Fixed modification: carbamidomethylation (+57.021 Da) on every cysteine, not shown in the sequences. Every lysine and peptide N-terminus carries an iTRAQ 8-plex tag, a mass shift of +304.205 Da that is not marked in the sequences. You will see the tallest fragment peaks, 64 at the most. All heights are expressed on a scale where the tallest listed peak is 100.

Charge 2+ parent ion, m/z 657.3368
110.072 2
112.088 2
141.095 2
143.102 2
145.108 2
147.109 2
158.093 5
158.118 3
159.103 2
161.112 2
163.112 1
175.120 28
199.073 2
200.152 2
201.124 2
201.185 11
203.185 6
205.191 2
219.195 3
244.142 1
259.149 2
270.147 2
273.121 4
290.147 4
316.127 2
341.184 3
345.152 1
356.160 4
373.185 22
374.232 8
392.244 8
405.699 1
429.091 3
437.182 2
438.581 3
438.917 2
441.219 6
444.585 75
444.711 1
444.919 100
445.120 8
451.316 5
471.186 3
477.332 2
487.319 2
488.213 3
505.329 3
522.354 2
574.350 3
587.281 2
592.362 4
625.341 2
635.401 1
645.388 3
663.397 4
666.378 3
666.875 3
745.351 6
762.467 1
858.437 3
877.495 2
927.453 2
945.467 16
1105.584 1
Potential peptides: {"SLSAVDM[+15.9949]DR": 0.99}
Calculated monoisotopic mass: 1312.6600 Da
Error: -0.7 ppm
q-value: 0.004
Stretches of unproven order: none
What each peak is:
110.072 2 unknown
112.088 2 R-NH3 immonium
141.095 2 unknown
143.102 2 unknown
145.108 2 unknown
147.109 2 unknown
158.093 5 y1-NH3
158.118 3 unknown
159.103 2 unknown
161.112 2 unknown
163.112 1 unknown
175.120 28 y1
199.073 2 unknown
200.152 2 unknown
201.124 2 unknown
201.185 11 unknown
203.185 6 unknown
205.191 2 unknown
219.195 3 unknown
244.142 1 unknown
259.149 2 unknown
270.147 2 unknown
273.121 4 y2-NH3
290.147 4 y2
316.127 2 unknown
341.184 3 unknown
345.152 1 unknown
356.160 4 unknown
373.185 22 y3-CH4SO
374.232 8 unknown
392.244 8 b1
405.699 1 unknown
429.091 3 unknown
437.182 2 y3
438.581 3 unknown
438.917 2 unknown
441.219 6 unknown
444.585 75 unknown
444.711 1 unknown
444.919 100 unknown
445.120 8 unknown
451.316 5 unknown
471.186 3 unknown
477.332 2 a2
487.319 2 b2-H2O
488.213 3 y4-CH4SO
505.329 3 b2
522.354 2 unknown
574.350 3 b3-H2O
587.281 2 y5-CH4SO
592.362 4 b3
625.341 2 parent-CH4SO++
635.401 1 a4
645.388 3 b4-H2O
663.397 4 b4
666.378 3 unknown
666.875 3 unknown
745.351 6 y7-CH4SO
762.467 1 b5
858.437 3 y8-CH4SO
877.495 2 b6
927.453 2 unknown
945.467 16 unknown
1105.584 1 unknown

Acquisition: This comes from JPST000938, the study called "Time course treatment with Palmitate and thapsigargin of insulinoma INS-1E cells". In terms of species, the sample is from Rattus rattus. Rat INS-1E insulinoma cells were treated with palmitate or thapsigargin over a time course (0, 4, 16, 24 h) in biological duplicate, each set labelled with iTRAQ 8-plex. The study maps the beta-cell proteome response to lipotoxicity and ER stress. The peptides result from digestion with trypsin. Measured on LTQ Orbitrap Velos (HCD).